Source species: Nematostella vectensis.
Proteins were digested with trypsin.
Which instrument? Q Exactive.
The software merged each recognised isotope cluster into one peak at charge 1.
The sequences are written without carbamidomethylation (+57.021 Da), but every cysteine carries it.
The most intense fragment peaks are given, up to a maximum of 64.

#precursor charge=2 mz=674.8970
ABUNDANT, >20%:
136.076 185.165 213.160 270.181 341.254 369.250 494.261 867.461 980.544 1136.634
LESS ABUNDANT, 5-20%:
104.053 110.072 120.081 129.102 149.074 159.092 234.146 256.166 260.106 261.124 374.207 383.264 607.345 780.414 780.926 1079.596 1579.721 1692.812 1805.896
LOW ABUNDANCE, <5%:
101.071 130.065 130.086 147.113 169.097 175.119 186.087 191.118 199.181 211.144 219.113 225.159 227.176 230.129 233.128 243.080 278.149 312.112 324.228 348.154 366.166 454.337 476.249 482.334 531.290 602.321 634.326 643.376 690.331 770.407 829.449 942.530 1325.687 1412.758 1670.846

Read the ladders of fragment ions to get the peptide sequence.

Given a precursor m/z of 674.8970 and a charge of 2+, the neutral mass equals 1347.779 Da.

y ions read from the C-terminal end; the starting point is water plus a proton (19.018):
y1 147.113: +128.095 = K
y2 234.146: +87.033 = S
y4 494.261: +260.115 = a gap, perhaps L/I + M(+15.99), or P + Y
y5 607.345: +113.084 = L/I
y6 770.407: +163.062 = Y
y7 867.461: +97.054 = P
y8 980.544: +113.083 = L/I
y 1136.634: +156.090 = a gap, perhaps R, or G + V
MH+ minus the last y ion: 212.15 = a gap, perhaps L/I + V

From the N-terminus, the b series, with one proton (1.007) as its origin:
b2 213.160: +212.153 = a gap, perhaps L/I + V
b3 270.181: +57.021 = G
b4 369.250: +99.069 = V
b5 482.334: +113.084 = L/I

So far the sequence reads [gap 212.153]GVLPYL[gap 260.115]SK, with masses in place of the unread parts. Mass does not tell L from I, so L stands for either.

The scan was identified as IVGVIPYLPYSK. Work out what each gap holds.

Gap 212.153 -> IV (212.152)
Gap 260.115 -> PY (260.116)
Peptide mass: 1347.780 Da (calculated).

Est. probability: 0.99
Peak assignments:
- y1, 147.113
- y2, 234.146
- y4, 494.261
- y5, 607.345
- y6, 770.407
- y7, 867.461
- y8, 980.544
- y10, 1136.634
- b2, 213.160
- b3, 270.181
- b4, 369.250
- b5, 482.334
- y1-H2O, 129.102
- y1-NH3, 130.086
- y4-H2O, 476.249
- a2, 185.165
- a4, 341.254
- a5, 454.337
- IP internal, 211.144
- PY-CO internal, 233.128
- VGV internal, 256.166
- PY internal, 261.124
- PYS internal, 348.154
- IPY internal, 374.207
- PYLPY internal, 634.326
- Y immonium, 136.076